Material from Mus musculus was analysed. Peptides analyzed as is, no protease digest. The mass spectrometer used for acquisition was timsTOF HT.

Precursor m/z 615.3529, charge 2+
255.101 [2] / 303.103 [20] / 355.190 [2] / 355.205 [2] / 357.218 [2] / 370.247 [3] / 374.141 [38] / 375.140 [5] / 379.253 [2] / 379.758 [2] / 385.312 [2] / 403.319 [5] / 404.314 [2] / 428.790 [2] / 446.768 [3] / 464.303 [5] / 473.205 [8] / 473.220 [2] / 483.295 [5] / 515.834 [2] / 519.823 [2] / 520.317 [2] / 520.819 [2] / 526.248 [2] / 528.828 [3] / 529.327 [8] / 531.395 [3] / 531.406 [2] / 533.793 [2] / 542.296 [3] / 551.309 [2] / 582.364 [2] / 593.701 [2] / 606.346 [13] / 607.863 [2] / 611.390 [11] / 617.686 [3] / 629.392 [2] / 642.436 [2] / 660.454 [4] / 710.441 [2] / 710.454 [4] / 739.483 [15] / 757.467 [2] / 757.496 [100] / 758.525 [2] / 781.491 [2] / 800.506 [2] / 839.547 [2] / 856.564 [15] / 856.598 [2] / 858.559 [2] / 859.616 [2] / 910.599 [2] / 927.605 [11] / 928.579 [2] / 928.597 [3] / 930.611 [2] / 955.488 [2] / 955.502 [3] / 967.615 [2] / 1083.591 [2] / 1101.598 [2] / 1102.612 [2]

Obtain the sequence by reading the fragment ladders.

From precursor m/z 615.3529 and charge 2+, the neutral mass comes to 1228.691 Da.

y-ion ladder, read starting at the C-terminus, from H2O plus a proton (19.018):
y(n) 531.395: +512.377 = a gap of unknown composition
y(n) 757.496: +226.101 = perhaps E + P (order unknown)
y(n) 856.564: +99.068 = V
y(n) 927.605: +71.041 = A
Last y -> MH+ (whole peptide): 302.09 = a gap of unknown composition

b ladder from the N-terminus, baseline proton = 1.007:
b(n) 303.103: +302.096 = a gap of unknown composition
b(n) 374.141: +71.038 = A
b(n) 473.205: +99.064 = V
b(n) 955.488: +482.283 = a gap of unknown composition
b(n) 1083.591: +128.103 = K
What is left from the last b ion to MH+ less water: 128.10 = K

Joining the ladders at b 955.488 and y 531.395: 256.18 = tentatively K + K

Reading, N- to C-terminus: [gap 302.096]AV[gap 226.101][gap 256.18]KK (unresolved stretches are given as masses).

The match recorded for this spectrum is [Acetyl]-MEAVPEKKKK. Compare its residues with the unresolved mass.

302.096 = [Acetyl]-ME (calculated 302.094)
226.101 = PE (calculated 226.095)
256.18 = KK (calculated 256.190)
Its calculated mass is 1228.685 Da, and the precursor gives 1228.691.

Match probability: 99%
Annotation:
757.496,y6
374.141,b3
303.103,b2
856.564,y7
739.483,y6-H2O
606.346,p-H2O^2
611.390,int PEKKK
927.605,y8
473.205,b4
464.303,y8^2
483.295,int PEKK
528.828,y9^2
542.296,b9^2
370.247,y6-H2O^2
531.395,y4
533.793,b9-NH3^2
428.790,y7^2
520.819,y9-NH3^2 13C
520.317,y9-NH3^2
642.436,y5-H2O
955.488,b8
839.547,y7-NH3
519.823,y9-H2O^2
1083.591,b9
379.253,y6^2